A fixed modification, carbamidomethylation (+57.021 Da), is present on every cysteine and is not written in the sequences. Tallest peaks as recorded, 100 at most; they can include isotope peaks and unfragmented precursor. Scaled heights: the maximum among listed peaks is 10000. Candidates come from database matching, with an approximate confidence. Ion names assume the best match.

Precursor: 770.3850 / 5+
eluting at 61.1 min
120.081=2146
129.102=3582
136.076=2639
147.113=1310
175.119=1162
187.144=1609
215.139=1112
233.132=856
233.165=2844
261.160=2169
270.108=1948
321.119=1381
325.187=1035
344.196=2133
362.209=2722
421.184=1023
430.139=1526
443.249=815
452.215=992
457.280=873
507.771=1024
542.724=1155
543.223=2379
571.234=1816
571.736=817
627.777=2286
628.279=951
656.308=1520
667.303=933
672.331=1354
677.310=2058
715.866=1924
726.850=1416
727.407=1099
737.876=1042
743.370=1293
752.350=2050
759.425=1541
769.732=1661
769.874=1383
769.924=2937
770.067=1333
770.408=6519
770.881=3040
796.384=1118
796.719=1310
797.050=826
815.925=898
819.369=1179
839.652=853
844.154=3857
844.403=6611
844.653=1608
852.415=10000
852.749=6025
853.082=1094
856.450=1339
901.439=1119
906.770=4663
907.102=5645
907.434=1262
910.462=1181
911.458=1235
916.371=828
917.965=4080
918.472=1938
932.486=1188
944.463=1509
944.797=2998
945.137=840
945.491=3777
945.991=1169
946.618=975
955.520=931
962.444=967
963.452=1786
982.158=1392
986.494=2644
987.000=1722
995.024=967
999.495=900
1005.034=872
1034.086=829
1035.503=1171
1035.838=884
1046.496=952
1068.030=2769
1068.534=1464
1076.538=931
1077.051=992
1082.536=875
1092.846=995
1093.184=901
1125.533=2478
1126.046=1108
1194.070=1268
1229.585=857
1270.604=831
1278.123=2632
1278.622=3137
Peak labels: y1 175.119; y7 2+ 443.249; y8 2+ 507.771; y12 2+ 715.866; y14 2+ 815.925; y16 2+ 917.965; y17 2+ 986.494; y18 2+ 1068.030; y19 2+ 1125.533; y20 2+ 1194.070; y20 3+ 796.384; y21 2+ 1229.585; y22 2+ 1278.123; y22 3+ 852.415; y23 3+ 906.770; y24 3+ 944.463; y25 3+ 982.158; y26 3+ 1035.503; y28 3+ 1092.846; b2 261.160; b3 362.209; b3-H2O 344.196; b4-H2O 457.280; b9-H2O 999.495; a2 233.165; TL-CO internal 187.144; TL internal 215.139; PGD internal 270.108; LNP internal 325.187; PAHD internal 421.184; PGDC internal 430.139; PGDCL internal 543.223; PGDCLI internal 656.308; imm F 120.081; imm Y 136.076; y20 3+ isotope 796.719; y20 3+ 2nd isotope 797.050; y22 3+ isotope 852.749; y22 3+ 2nd isotope 853.082; y23 3+ isotope 907.102; y23 3+ 2nd isotope 907.434; y16 2+ isotope 918.472; y24 3+ isotope 944.797; y24 3+ 2nd isotope 945.137; y17 2+ isotope 987.000; y26 3+ isotope 1035.838; y18 2+ isotope 1068.534; y28 3+ isotope 1093.184; y22 2+ isotope 1278.622
Peptide: IFTLPGDCLIYPAHDYHGFTVSTVEEERTLNPR - 99%
Mods: only the fixed ones | Elemental formula: C173H259N45O53S | Error: +5.5 ppm | Explained intensity: 55% | Cleavages seen: 19 of 32 | From protein: Persulfide dioxygenase ETHE1, mitochondrial (ETHE1, O95571) | Location: 182-214 | Protein's organism: Homo sapiens | Precursor neutral mass: 3846.889 Da | Order not shown by the fragments: I1-F2, L4-P5, G6-D7, G18-F19, T20-V21, S22-E25, E27-P32

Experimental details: Source organism: Homo sapiens. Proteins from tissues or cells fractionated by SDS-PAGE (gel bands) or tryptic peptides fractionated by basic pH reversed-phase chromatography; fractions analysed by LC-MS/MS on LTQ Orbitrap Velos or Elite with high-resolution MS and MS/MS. Sample conditions: clinical group: histologically normal; time: adult; material: natural killer cells; extract: basic reversed-phase peptide fractionation; method: basic reversed-phase fractionation, LTQ Orbitrap Elite; fraction: 14. Protein digestion was performed with trypsin. Which fragmentation method? HCD.